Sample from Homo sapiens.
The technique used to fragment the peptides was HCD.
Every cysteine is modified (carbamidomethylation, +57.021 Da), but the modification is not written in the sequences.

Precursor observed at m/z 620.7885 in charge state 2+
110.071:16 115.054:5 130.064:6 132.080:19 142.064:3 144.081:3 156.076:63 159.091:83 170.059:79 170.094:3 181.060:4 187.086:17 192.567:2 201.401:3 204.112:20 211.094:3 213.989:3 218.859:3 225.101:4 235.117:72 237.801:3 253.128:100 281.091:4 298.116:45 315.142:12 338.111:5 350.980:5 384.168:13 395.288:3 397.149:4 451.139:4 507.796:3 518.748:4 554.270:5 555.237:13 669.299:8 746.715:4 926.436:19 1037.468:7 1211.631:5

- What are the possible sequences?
  WQGSLDAVMPH (99%)

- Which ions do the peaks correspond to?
  156.076: y1
253.128: y2
384.168: y3
554.270: y5
669.299: y6
926.436: y9
315.142: b2
235.117: y2-H2O
1037.468: y10-NH3
518.748: y10-H2O^2
298.116: b2-NH3
110.071: imm(H)
159.091: imm(W)